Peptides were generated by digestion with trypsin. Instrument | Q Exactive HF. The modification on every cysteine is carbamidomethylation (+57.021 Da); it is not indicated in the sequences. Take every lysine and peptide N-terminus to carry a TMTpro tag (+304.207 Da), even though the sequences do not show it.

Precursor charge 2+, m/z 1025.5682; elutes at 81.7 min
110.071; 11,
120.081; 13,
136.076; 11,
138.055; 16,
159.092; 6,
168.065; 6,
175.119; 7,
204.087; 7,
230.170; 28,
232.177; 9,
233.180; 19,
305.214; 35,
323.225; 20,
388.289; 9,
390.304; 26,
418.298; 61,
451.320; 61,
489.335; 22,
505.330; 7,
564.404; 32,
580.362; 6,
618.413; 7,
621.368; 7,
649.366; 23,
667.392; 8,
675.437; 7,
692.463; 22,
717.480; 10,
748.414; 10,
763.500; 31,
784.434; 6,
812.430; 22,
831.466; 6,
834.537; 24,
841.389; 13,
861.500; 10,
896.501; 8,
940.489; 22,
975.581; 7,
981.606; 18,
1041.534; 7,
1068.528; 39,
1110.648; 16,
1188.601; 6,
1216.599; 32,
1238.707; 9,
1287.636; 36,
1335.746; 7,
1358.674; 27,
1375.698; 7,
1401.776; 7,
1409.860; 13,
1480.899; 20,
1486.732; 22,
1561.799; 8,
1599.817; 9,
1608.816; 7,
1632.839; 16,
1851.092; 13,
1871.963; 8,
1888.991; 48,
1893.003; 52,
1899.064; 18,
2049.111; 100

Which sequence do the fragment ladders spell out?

The neutral mass calculated from the precursor m/z 1025.5682 and charge 2+ is 2049.122 Da.

The y ladder begins at 19.018 (water plus a proton) and is read from the C-terminus:
y1 451.320: +432.302 = K(+304.21)
y2 564.404: +113.084 = L/I
y3 692.463: +128.059 = Q
y4 763.500: +71.037 = A
y5 834.537: +71.037 = A
y6 981.606: +147.069 = F
y7 1110.648: +129.042 = E
y8 1238.707: +128.059 = Q
y9 1401.776: +163.069 = Y
y10 1561.799: +160.023 = C(+57.02)
y11 1632.839: +71.040 = A
What is left from the last y ion to MH+: 417.29 = L/I with the terminal +304.21

With a proton (1.007) as the starting point, the b ladder from the N-terminus reads:
b1 418.298: +417.291 = L/I with the terminal +304.21
b2 489.335: +71.037 = A
b3 649.366: +160.031 = C(+57.02)
b4 812.430: +163.064 = Y
b5 940.489: +128.059 = Q
b7 1216.599: +276.110 = perhaps E + F (order unknown)
b8 1287.636: +71.037 = A
b9 1358.674: +71.038 = A
b10 1486.732: +128.058 = Q
b11 1599.817: +113.085 = L/I
Subtract the last b ion from the whole peptide (MH+, less water): 432.30 = K(+304.21)

This spectrum was matched to IACYQEFAAQLK, which has a computed mass of 2049.121 Da. Note that the steps do not separate L from I.

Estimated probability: 99%
Marked peaks:
imm. F: 120.081
imm. Y: 136.076
intact tag: 305.214
a_1+: 390.304
b_1+: 418.298
y_1+: 451.320
b_2+: 489.335
y_2+: 564.404
a_3+: 621.368
b_3+: 649.366
y_3-NH3+: 675.437
y_3+: 692.463
y_4+: 763.500
a_4+: 784.434
b_4+: 812.430
y_5+: 834.537
b_5+: 940.489
y_6+: 981.606
y_7+: 1110.648
a_7+: 1188.601
b_7+: 1216.599
y_8+: 1238.707
b_8+: 1287.636
b_9+: 1358.674
y_9+: 1401.776
b_10+: 1486.732
y_10+: 1561.799
b_11+: 1599.817
y_11+: 1632.839